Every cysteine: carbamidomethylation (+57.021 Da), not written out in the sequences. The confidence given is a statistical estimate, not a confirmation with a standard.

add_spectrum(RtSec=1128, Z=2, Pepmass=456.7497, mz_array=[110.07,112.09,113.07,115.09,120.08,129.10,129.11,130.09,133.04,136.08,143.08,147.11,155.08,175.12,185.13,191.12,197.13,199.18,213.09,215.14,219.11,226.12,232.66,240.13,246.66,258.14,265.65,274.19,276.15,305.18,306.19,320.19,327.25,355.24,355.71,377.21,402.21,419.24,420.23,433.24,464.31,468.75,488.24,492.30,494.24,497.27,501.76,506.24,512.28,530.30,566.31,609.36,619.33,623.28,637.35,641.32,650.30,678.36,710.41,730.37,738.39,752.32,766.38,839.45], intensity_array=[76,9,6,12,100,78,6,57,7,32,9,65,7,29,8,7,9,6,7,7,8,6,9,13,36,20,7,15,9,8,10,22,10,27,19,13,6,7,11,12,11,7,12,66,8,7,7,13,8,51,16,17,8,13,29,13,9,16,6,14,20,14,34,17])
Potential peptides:
1. RVYFAEK (prob. 0.90)
Calculated monoisotopic mass: 911.4865 Da; Share of listed intensity explained: 41%; Organism: Mus musculus; Residues the ladder does not order: R1-Y3
Assigned peaks:
R-17 immonium: 112.09
F immonium: 120.08
y1-18: 129.10
a1: 129.11
y1-17: 130.09
Y immonium: 136.08
y1: 147.11
y2-18: 258.14
y2: 276.15
b3-17: 402.21
b3: 419.24
b4: 566.31
b5-18: 619.33
b5: 637.35
a6: 738.39
b6: 766.38

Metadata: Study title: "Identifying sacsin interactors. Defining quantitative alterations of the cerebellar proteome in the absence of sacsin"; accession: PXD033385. Species in the dataset: Homo sapiens and Mus musculus. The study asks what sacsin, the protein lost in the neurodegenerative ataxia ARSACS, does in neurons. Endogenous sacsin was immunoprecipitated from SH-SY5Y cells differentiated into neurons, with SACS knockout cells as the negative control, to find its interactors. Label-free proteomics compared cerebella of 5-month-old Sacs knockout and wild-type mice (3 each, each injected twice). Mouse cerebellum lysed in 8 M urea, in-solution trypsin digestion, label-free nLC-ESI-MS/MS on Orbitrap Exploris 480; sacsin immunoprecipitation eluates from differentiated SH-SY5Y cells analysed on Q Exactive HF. Recorded for this sample: strain: C57BL/6; material: cerebellum; genotype: wild type; extract: whole tissue lysate (8 M urea); method: Orbitrap Exploris 480. Peptides were produced with trypsin as the protease. Fragmentation by HCD.